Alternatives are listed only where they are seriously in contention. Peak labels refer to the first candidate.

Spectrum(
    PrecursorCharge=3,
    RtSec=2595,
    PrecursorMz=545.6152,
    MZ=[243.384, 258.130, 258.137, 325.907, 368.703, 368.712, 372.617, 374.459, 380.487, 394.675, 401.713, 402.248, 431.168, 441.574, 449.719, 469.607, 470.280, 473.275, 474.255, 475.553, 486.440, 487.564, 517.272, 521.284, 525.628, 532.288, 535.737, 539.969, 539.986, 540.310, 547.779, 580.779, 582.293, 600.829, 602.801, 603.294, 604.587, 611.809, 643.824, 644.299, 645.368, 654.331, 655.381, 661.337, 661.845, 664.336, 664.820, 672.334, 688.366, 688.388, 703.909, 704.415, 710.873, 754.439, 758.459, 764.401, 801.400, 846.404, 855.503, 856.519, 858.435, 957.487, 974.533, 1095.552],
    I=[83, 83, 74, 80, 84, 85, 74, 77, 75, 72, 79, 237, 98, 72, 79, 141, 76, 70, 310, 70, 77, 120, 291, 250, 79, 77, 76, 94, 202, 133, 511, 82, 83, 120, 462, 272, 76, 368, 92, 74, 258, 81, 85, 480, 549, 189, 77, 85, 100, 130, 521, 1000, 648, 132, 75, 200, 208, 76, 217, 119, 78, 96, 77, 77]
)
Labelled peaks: 402.248 [y4], 474.255 [y12^3], 517.272 [y5], 521.284 [VVQH(+57.02) internal], 547.779 [y9^2], 602.801 [y10-18^2], 603.294 [y10-17^2], 611.809 [y10^2], 661.337 [y11^2], 661.845 [y11^2 isotope], 664.336 [y6], 710.873 [y12^2], 801.400 [y7]
Top hit: DVVVQH(+57.02)VHFDGLGR 35%; or DVVVQHVH(+57.02)FDGLGR 25%; or something else 40%
Too few site-determining ions to place the modification firmly.
Measured neutral mass: 1633.824 Da

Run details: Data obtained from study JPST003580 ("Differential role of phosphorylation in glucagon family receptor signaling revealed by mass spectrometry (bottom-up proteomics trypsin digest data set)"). The sample under study is from Homo sapiens. The study asks which C-terminal tail residues of glucagon-family class B1 GPCRs (GCGR, GIPR, GLP-1R) become phosphorylated after agonist stimulation. In this bottom-up dataset, HEK293-derived cells transiently expressing FLAG-tagged GCGR or GIPR were stimulated for 10 min with 1 µM native peptide agonist or DMSO vehicle. In a further GCGR experiment, cells were treated with a biotinylated agonist or antagonist and the receptor was enriched on streptavidin. Receptors were immunoprecipitated or enriched and digested with trypsin for phosphopeptide quantification. The sample: strain: FreeStyle 293-F; material: cells; treatment: biotinylated GCGR agonist; dose: 1 µM; time: 10 min. The proteins were cleaved with trypsin.